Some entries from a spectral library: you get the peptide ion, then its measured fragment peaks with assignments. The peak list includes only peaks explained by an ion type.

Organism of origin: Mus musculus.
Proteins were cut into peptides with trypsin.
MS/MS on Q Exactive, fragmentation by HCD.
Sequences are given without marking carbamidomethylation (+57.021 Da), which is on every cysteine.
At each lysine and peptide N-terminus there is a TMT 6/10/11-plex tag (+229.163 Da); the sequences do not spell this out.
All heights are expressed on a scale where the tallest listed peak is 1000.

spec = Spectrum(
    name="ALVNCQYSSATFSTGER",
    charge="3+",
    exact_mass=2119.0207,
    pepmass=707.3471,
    mz_values=[101.071,102.055,120.081,133.043,136.075,158.092,159.076,175.119,187.071,214.118,230.170,273.212,275.080,289.096,301.207,344.157,361.183,386.296,414.290,462.230,485.363,513.359,549.261,627.401,696.330,759.436,787.431,797.377,868.414,887.496,915.490,955.445,1024.467,1042.477,1205.541],
    intensity_values=[147,66,144,432,1000,70,69,393,59,74,537,56,83,136,247,60,85,82,778,118,71,939,248,764,218,130,223,306,182,83,285,288,83,527,193],
    label=["immonium Q","immonium E","immonium F","immonium C(cam)","immonium Y","y1-NH3","internal-SA","y1","internal-GE","internal-VN","whole tag","a1","internal-NC","internal-CQ","b1","y3-NH3","y3","a2","b2","y4","a3","b3","y5","b4","y6","a5","b5","y7","y8","a6","b6","y9","y10-H2O","y10","y11"]
)
Reliability: almost certain

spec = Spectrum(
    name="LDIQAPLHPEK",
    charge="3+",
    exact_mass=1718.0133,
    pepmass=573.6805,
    mz_values=[101.071,102.055,110.071,230.170,301.689,343.254,361.212,370.217,376.275,458.280,505.317,571.364,602.370,699.423,742.464,770.459,867.513,952.600,980.596],
    intensity_values=[73,46,1000,587,66,67,35,29,383,248,95,121,490,206,31,283,51,55,93],
    label=["immonium Q","immonium E","immonium H","whole tag","y3²⁺","b1","y4-H2O²⁺","y4²⁺","y1","b2","y2","b3","y3","b4","a5","b5","b6","a7","b7"]
)
Reliability: almost certain